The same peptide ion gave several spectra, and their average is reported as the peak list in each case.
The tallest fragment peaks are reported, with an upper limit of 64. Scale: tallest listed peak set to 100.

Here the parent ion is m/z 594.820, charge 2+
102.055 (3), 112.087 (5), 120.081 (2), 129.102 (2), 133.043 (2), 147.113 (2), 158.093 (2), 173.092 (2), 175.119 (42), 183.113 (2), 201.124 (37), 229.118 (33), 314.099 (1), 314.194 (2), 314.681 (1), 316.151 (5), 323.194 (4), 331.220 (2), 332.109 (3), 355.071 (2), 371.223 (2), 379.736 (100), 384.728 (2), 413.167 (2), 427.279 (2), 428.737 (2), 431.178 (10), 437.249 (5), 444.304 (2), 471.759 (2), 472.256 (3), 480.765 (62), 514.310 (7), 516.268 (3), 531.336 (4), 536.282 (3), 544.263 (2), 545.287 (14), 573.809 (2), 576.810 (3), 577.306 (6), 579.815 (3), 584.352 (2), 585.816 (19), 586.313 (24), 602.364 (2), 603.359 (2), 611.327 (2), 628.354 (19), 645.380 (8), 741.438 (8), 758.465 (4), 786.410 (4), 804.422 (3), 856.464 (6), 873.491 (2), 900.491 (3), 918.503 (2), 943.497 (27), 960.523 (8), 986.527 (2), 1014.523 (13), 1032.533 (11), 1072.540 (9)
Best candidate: VESDINSLRR
Assignment confidence: uncertain
Not ruled out: VESDINSIRR [uncertain]
Mass alone cannot separate the I and L versions.
Marked peaks (first sequence): y1 +R at 175.12, y2 +R at 331.22, y3 +L at 444.30, y4 +S at 531.34, y5 +N at 645.38, y5^2 at 323.19, y6 +I at 758.47, y6^2 at 379.74, y7 +D at 873.49, y7^2 at 437.25, y8 +S at 960.52, y8^2 at 480.77, y9^2 +E at 545.29, b2 +VE at 229.12, b3 +S at 316.15, b4 +D at 431.18, b5 +I at 544.26, b9 at 1014.52, y1-NH3 at 158.09, y2-NH3 at 314.19, y3-NH3 at 427.28, y4-NH3 at 514.31, y5-NH3 at 628.35, y5-NH3^2 at 314.68, y6-NH3 at 741.44, y6-NH3^2 at 371.22, y7-NH3 at 856.46, y7-NH3^2 at 428.74, y8-NH3 at 943.50, y8-H2O^2 at 471.76, y8-NH3^2 at 472.26, y9-NH3 at 1072.54, y9-H2O^2 at 536.28, b4-H2O at 413.17, a2 at 201.12, a5 at 516.27, a9 at 986.53, p-H2O^2 at 585.82, p-NH3^2 at 586.31, int ESD-H2O at 314.10, int ESD at 332.11, immonium E at 102.06, immonium R-NH3 at 112.09

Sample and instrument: Sample organism: Homo sapiens. The data were collected using HCD fragmentation.